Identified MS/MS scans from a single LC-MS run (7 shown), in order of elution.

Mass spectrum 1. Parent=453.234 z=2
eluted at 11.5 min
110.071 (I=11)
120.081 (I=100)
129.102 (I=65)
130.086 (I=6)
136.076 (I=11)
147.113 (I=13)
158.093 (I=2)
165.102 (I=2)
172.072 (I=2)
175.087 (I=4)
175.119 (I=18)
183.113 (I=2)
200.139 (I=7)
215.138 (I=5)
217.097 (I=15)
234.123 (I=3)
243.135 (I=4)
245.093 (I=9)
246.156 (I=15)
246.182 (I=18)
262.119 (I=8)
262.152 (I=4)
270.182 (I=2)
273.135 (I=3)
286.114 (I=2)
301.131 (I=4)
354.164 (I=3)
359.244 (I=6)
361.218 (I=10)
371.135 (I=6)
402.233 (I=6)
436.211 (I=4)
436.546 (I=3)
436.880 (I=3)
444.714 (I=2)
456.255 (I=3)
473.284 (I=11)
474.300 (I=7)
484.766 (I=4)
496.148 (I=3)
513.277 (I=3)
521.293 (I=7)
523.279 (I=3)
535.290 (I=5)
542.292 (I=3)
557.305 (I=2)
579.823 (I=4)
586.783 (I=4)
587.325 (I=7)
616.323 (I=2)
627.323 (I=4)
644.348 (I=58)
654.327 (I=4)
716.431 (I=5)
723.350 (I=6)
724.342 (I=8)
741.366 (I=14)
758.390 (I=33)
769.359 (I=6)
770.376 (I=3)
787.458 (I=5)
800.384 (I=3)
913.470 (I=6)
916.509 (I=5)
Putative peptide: FNGNNIAR
Probability: 99%
Elemental formula: C38H60N14O12
Calculated monoisotopic mass: 904.4515 Da
Neutral mass: 904.453 Da
Stretches of unproven order: none
Assigned peaks: 120.081: imm. F; 158.093: y1-NH3; 172.072: int NG; 175.119: y1; 234.123: a2; 245.093: b2-NH3; 246.156: y2; 262.119: b2; 286.114: int NGN; 301.131: b3-H2O; 359.244: y3; 444.714: p-NH3^2+; 456.255: y4-NH3; 473.284: y4; 587.325: y5; 627.323: y6-NH3; 644.348: y6; 741.366: y7-NH3; 758.390: y7

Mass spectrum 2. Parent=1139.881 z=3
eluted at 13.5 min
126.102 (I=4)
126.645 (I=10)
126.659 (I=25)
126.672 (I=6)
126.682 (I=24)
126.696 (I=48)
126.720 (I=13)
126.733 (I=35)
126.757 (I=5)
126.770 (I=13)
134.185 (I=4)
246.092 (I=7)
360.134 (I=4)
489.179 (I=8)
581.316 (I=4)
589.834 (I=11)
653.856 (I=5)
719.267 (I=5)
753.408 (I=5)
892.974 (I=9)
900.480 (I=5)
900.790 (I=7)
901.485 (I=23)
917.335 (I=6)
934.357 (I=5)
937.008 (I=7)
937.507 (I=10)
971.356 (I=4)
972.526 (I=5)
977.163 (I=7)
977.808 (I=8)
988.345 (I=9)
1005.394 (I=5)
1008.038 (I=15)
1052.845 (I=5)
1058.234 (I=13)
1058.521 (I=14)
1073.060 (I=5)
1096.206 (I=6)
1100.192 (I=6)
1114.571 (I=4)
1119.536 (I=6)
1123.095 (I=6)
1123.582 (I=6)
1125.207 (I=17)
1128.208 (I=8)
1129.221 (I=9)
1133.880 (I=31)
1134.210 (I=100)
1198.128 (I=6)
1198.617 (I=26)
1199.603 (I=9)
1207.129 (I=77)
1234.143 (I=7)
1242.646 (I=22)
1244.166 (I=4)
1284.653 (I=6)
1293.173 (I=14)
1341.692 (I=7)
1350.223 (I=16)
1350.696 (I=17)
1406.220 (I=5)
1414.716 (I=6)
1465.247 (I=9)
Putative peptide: MNNETENTAPATEAAAPAQAQQPATGGRGPRGPR
Probability: 90%
Elemental formula: C138H225N49O51S
Calculated monoisotopic mass: 3416.6240 Da
Neutral mass: 3416.621 Da
Stretches of unproven order: P10-A11, T12-E13, P17-Q19, A20-Q21, P23-R34
Assigned peaks: 246.092: b2; 360.134: b3; 489.179: b4; 581.316: y12-NH3^2+; 589.834: y12^2+; 653.856: y13^2+; 719.267: b6; 753.408: y15^2+; 892.974: y18-NH3^2+; 901.485: y18^2+; 917.335: b8-NH3; 934.357: b8; 937.008: y19^2+; 937.507: y19^2+ 13C; 972.526: y20^2+; 1005.394: b9; 1008.038: y21^2+; 1096.206: y33^3+; 1114.571: y23-NH3^2+; 1123.095: y23^2+; 1133.880: p-H2O^3+; 1134.210: p-NH3^3+; 1198.128: y25-H2O^2+; 1198.617: y25-NH3^2+; 1207.129: y25^2+; 1234.143: y26-NH3^2+; 1242.646: y26^2+; 1284.653: y27-NH3^2+; 1293.173: y27^2+; 1341.692: y28-NH3^2+; 1406.220: y29-NH3^2+; 1414.716: y29^2+; 1465.247: y30^2+

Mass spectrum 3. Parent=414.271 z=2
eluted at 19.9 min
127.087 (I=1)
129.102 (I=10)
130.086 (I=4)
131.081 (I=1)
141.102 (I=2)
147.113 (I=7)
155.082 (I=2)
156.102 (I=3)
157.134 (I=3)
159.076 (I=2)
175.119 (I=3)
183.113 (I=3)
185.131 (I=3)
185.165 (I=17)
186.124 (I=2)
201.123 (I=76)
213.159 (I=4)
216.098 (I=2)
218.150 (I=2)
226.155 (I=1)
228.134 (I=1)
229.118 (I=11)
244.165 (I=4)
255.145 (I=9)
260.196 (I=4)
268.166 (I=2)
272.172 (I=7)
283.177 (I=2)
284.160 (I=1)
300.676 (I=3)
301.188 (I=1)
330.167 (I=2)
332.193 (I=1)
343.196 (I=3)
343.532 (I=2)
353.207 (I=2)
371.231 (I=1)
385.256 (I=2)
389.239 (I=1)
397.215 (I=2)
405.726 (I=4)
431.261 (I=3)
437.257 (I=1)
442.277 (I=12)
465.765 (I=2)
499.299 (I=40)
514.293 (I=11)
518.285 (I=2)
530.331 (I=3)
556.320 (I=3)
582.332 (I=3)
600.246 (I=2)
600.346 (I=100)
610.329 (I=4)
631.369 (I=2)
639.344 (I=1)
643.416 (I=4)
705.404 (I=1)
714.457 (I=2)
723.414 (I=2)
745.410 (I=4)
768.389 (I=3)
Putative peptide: LALVVQGK
Probability: 90%
Elemental formula: C38H70N10O10
Calculated monoisotopic mass: 826.5276 Da
Neutral mass: 826.527 Da
Stretches of unproven order: Q6-G7
Assigned peaks: 129.102: y1-H2O; 130.086: y1-NH3; 147.113: y1; 157.134: a2; 185.131: b2; 186.124: y2-H2O; 332.193: y3; 431.261: y4; 530.331: y5; 643.416: y6; 714.457: y7
Likely co-fragmented peptide: DITGGLPR [z=2] - 175.119: y1; 229.118: b2; 272.172: y2; 330.167: b3; 385.256: y3; 442.277: y4; 499.299: y5; 600.346: y6

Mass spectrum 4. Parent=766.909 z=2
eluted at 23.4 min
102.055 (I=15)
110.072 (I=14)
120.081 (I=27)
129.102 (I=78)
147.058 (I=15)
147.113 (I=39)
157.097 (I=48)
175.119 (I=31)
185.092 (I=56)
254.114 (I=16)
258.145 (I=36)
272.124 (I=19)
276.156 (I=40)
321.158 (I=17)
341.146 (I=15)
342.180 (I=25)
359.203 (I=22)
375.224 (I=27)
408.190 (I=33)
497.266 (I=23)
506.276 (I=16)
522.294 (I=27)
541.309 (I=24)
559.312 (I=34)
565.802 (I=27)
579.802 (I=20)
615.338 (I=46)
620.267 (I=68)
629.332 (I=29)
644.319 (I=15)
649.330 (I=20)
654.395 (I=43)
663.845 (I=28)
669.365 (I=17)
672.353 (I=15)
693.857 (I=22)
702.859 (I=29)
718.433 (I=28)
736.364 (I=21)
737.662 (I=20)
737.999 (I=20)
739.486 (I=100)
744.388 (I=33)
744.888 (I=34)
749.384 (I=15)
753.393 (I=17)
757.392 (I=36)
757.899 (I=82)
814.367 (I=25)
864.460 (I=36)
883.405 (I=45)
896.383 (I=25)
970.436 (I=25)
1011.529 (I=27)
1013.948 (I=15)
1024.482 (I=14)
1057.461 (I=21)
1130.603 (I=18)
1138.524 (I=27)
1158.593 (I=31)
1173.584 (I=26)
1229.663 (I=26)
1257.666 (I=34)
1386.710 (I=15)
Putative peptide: LRDTYSKFFVEK
Probability: 99%
Elemental formula: C72H109N17O20
Calculated monoisotopic mass: 1531.8035 Da
Neutral mass: 1531.803 Da
Stretches of unproven order: L1-Y5
Assigned peaks: 102.055: imm. E; 120.081: imm. F; 129.102: y1-H2O; 147.113: y1; 258.145: y2-H2O; 276.156: y2; 375.224: y3; 497.266: b8-H2O^2+; 522.294: y4; 565.802: y9-H2O^2+; 579.802: b9^2+; 629.332: b10^2+; 649.330: b5; 669.365: y5; 693.857: b11^2+; 736.364: b6; 757.899: p-H2O^2+; 864.460: b7; 1011.529: b8; 1130.603: a9; 1158.593: b9; 1229.663: a10; 1257.666: b10; 1386.710: b11

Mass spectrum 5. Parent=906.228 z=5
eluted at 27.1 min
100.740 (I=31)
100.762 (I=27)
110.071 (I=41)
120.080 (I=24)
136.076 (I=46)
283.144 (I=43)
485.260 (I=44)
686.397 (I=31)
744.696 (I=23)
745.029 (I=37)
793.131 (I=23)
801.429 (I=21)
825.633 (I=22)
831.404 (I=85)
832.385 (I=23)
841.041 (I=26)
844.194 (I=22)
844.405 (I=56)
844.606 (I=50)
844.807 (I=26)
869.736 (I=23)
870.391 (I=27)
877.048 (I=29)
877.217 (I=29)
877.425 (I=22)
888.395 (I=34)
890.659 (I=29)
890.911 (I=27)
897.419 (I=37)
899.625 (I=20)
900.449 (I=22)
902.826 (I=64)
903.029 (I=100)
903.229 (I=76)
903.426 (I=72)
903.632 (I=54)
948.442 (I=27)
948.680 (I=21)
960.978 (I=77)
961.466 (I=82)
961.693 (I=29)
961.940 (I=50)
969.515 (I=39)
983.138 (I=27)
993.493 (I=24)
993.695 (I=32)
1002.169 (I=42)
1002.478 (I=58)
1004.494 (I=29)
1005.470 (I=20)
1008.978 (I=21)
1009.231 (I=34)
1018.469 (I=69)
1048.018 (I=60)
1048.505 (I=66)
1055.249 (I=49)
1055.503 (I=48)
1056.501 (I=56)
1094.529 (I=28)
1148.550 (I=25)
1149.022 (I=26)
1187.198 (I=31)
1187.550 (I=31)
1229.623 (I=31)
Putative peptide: FYGQNKMNTYIYGPKDDPYHSSPHWRDPYPADQAAQIR
Probability: 90%
Elemental formula: C205H288N56O60S
Calculated monoisotopic mass: 4526.0927 Da
Neutral mass: 4526.104 Da
Stretches of unproven order: F1-T9, Y10-I11, Y12-G13, P14-K15, P18-Y19, P23-D27, P28-Y29, P30-A31, Q33-R38
Assigned peaks: 110.071: imm. H; 120.080: imm. F; 136.076: imm. Y; 283.144: a2; 485.260: y9^2+; 686.397: y6; 744.696: y19^3+; 745.029: y19^3+ 13C; 801.429: y7; 831.404: y21^3+; 869.736: b22^3+; 902.826: p-NH3^5+; 903.029: p-NH3^5+ 13C; 903.229: p-NH3^5+ 13C2; 903.426: b15^2+; 960.978: y16^2+; 969.515: y9; 983.138: y25^3+; 1004.494: y17^2+; 1018.469: b17^2+; 1048.018: y18^2+; 1056.501: y27^3+; 1148.550: y29^3+; 1229.623: y11

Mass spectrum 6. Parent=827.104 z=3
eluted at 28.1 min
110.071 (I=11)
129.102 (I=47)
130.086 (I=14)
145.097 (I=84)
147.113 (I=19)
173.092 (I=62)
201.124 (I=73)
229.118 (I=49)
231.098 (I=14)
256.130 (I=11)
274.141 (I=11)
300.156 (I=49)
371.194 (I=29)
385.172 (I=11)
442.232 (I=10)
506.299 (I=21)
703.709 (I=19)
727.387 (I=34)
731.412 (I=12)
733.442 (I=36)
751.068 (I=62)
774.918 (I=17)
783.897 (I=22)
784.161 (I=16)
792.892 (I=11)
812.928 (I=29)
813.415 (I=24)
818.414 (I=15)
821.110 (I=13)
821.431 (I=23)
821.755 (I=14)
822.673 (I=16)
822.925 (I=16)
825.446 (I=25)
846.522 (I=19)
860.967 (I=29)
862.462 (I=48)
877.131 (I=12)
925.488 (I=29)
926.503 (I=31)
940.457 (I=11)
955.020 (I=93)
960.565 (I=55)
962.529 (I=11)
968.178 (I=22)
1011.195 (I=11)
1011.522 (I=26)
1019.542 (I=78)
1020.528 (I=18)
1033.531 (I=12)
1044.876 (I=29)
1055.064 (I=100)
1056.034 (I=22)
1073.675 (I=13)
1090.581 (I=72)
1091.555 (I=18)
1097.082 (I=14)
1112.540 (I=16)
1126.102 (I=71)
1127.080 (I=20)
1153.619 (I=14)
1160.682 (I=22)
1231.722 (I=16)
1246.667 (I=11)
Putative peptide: DIAAAEGKVNVQINGTWHRFPR
Probability: 90%
Elemental formula: C110H171N35O31
Calculated monoisotopic mass: 2478.2880 Da
Neutral mass: 2478.290 Da
Stretches of unproven order: D1-I2, N10-R22
Assigned peaks: 110.071: imm. H; 201.124: a2; 229.118: b2; 300.156: b3; 371.194: b4; 442.232: b5; 727.387: y19^3+; 751.068: y20^3+; 812.928: y13^2+; 821.110: p-H2O^3+; 821.431: p-NH3^3+; 862.462: y14^2+; 926.503: y15^2+; 955.020: y16^2+; 1019.542: y17^2+; 1055.064: y18^2+; 1090.581: y19^2+; 1126.102: y20^2+
Likely co-fragmented peptide: TATETTAHWITNKEATSTEASINIARPYVK [z=4] - 147.113: y1; 173.092: b2; 274.141: b3; 506.299: y4; 733.442: y6; 846.522: y7; 960.565: y8; 1112.540: b10; 1160.682: y10; 1231.722: y11

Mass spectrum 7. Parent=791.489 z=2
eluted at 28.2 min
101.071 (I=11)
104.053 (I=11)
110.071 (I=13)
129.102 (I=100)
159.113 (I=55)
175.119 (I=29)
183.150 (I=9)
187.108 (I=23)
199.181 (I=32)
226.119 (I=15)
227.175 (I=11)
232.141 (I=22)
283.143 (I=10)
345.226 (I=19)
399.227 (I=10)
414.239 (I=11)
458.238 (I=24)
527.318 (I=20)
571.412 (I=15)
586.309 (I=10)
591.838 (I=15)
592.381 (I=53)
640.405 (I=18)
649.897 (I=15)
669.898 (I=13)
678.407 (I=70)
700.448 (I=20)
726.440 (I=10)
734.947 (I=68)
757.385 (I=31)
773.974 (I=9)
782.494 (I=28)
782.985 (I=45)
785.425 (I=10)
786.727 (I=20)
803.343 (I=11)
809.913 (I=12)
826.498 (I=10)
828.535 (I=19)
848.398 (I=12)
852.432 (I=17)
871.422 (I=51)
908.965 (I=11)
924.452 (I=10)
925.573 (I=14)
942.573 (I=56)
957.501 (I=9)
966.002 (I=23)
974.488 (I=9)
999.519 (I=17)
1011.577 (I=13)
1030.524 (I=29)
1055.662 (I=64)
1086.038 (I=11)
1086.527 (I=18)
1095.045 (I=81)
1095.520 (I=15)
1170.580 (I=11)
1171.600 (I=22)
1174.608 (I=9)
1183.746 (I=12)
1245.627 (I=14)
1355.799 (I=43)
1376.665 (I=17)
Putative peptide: ILGDKLNKELIGLR
Probability: 99%
Elemental formula: C71H128N20O20
Calculated monoisotopic mass: 1580.9614 Da
Neutral mass: 1580.963 Da
Stretches of unproven order: G12-L13
Assigned peaks: 175.119: y1; 199.181: a2; 227.175: b2; 345.226: y3; 399.227: b4; 414.239: int LGDK; 527.318: b5; 592.381: y10^2+; 640.405: b6; 649.897: y11^2+; 669.898: y12-NH3^2+; 678.407: y12^2+; 700.448: y6; 726.440: y13-NH3^2+; 734.947: y13^2+; 782.494: p-H2O^2+; 782.985: p-NH3^2+; 828.535: y7; 942.573: y8; 1011.577: b9; 1055.662: y9; 1183.746: y10; 1355.799: y12
Likely co-fragmented peptide: SVEENLARFQAMKNGEIPEGR [z=3] - 187.108: b2; 232.141: y2; 458.238: y4; 757.385: y7; 999.519: y9; 1245.627: b11; 1376.665: b12

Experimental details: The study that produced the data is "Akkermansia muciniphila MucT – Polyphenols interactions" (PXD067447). The sample under study is from Akkermansia muciniphila ATCC BAA-835. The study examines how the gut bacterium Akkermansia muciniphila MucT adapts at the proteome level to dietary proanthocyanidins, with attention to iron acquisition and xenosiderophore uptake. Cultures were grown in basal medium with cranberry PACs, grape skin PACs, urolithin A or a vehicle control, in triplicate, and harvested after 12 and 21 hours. Sample conditions: strain: MucT (ATCC BAA-835); material: cells; medium: basal medium; treatment: vehicle control; time: 12 h. Proteins were digested with trypsin. Fragmentation by HCD; spectra measured on Orbitrap Exploris 480.